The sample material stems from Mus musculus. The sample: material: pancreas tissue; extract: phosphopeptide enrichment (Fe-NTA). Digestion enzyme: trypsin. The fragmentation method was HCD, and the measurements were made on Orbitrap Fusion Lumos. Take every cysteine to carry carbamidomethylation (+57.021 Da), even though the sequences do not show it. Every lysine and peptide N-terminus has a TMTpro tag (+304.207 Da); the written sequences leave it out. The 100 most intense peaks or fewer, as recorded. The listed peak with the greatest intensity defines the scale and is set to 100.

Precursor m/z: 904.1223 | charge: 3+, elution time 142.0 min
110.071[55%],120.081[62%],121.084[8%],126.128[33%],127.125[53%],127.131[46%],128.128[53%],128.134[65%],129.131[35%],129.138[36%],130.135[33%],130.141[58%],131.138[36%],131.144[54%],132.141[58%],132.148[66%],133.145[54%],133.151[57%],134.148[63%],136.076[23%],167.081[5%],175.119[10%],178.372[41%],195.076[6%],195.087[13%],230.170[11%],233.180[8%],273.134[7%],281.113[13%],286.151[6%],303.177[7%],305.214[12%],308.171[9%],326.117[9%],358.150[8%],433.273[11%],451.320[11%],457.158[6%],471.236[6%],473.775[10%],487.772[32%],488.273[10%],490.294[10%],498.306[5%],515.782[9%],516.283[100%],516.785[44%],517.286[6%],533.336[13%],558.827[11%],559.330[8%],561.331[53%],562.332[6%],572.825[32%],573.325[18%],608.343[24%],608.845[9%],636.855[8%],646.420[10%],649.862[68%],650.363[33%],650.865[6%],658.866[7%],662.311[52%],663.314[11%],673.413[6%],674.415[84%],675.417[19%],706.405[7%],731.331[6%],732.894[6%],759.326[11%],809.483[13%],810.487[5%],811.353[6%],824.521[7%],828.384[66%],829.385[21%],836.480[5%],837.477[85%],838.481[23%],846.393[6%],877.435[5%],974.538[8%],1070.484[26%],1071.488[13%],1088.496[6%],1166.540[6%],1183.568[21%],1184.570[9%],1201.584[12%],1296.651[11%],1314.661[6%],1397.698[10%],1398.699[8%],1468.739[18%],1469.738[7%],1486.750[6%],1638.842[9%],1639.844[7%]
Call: QGAIYHGLATLLNQPS[Phospho]PMMQR (confidence 95%)
PTMs: phosphorylation on S16; Formula: C109[13C]7H190N31[15N]2O35PS2; Calculated monoisotopic mass: 2709.3457 Da; Share of listed intensity explained: 86%; Bond coverage: 13 of 20; Protein: Afadin (Afdn, Q9QZQ1); Position in protein: 1092-1112; Measured neutral mass: 2709.345 Da; Stretches of unproven order: L11-S16, P17-M19
Fragment ions:
ion	m/z
H immonium	110.071
reporter ion	126.128
reporter ion	127.125
reporter ion	127.131
reporter ion	128.128
reporter ion	128.134
reporter ion	129.131
reporter ion	129.138
reporter ion	130.135
reporter ion	130.141
reporter ion	131.138
reporter ion	131.144
reporter ion	132.141
reporter ion	132.148
reporter ion	133.145
reporter ion	133.151
reporter ion	134.148
Y immonium	136.076
y1	175.119
int. HG	195.087
y2-NH3	286.151
y2	303.177
whole tag	305.214
int. HGL	308.171
int. YHG	358.150
b1	433.273
int. IYHG	471.236
b6^2	487.772
b6^2 iso1	488.273
b2	490.294
b7^2	516.283
b7^2 iso1	516.785
b7^2 iso2	517.286
a3	533.336
b3	561.331
b3 iso1	562.332
b8^2	572.825
b8^2 iso1	573.325
b9^2	608.343
b9^2 iso1	608.845
a4	646.420
b10-H2O^2	649.862
b10-H2O^2 iso1	650.363
b10-H2O^2 iso2	650.865
b10^2	658.866
y5	662.311
y5 iso1	663.314
b4	674.415
b4 iso1	675.417
b11-H2O^2	706.405
y6-H3PO4	731.331
a5	809.483
a5 iso1	810.487
y7-H3PO4	828.384
y7-H3PO4 iso1	829.385
b5	837.477
b5 iso1	838.481
b6	974.538
y9-H3PO4	1070.484
y9-H3PO4 iso1	1071.488
y10-H3PO4	1183.568
y10-H3PO4 iso1	1184.570
y11-H3PO4	1296.651
y12-H3PO4	1397.698
y12-H3PO4 iso1	1398.699
y13-H3PO4	1468.739
y13-H3PO4 iso1	1469.738
y15-H3PO4	1638.842
y15-H3PO4 iso1	1639.844